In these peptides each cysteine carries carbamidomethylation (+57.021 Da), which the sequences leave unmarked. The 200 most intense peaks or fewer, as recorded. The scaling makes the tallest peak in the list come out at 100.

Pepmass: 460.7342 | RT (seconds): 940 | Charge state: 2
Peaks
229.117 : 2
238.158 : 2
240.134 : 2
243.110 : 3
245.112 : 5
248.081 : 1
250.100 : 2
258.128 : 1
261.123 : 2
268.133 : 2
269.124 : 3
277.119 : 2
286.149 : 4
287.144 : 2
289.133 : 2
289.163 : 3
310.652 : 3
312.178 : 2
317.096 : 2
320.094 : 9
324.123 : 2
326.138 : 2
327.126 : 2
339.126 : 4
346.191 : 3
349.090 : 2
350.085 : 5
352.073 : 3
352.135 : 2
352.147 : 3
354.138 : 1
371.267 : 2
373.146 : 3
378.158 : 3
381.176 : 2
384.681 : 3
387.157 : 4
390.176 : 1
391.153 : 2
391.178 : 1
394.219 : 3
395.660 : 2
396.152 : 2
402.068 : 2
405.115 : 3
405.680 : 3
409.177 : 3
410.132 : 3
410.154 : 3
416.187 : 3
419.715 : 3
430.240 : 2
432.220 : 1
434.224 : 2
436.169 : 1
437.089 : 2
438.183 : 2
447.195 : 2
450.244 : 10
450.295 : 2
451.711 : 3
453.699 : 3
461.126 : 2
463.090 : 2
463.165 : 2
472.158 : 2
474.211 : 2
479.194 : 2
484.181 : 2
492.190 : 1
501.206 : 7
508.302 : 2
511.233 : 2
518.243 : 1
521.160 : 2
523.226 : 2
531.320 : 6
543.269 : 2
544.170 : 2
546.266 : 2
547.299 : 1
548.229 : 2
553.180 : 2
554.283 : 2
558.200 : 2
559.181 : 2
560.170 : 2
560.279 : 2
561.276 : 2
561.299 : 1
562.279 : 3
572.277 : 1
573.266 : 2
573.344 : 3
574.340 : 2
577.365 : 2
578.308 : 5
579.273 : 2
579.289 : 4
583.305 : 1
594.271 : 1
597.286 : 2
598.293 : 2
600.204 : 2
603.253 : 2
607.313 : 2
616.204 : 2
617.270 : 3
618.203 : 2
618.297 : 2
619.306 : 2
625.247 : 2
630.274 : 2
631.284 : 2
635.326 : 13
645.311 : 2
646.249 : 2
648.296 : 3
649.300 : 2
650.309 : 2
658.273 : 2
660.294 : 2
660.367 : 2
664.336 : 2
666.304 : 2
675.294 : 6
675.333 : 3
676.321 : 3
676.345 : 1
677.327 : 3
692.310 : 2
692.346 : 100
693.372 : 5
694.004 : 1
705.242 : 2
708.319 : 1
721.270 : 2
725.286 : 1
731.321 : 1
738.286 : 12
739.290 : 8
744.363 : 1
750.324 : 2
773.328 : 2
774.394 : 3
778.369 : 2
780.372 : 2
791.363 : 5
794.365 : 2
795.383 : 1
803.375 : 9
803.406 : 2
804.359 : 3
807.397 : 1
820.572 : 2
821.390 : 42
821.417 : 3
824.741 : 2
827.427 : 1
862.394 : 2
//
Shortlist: {"VEGGQFQR": "99%"}
Modified residues: none | Chemical formula: C39H61N13O13 | Monoisotopic mass: 919.4512 Da | Share of listed intensity explained: 36% | Measured neutral mass: 919.454 Da
Labelled peaks: 229.117 b(2); 243.110 int. GGQ; 268.133 b(3)-H2O; 286.149 y(2)-NH3; 390.176 int. GGQF; 450.244 y(3); 578.308 y(4); 618.297 b(6); 635.326 y(5); 675.333 y(6)-NH3; 692.346 y(6); 803.375 y(7)-H2O; 804.359 y(7)-NH3; 821.390 y(7)

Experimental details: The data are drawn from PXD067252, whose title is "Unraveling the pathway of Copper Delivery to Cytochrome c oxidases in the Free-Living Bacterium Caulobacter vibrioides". This sample is of Caulobacter vibrioides NA1000 origin. Sample conditions: strain: NA1000; material: whole cells. Proteolytic enzyme: trypsin. Note that the instrument was timsTOF Pro.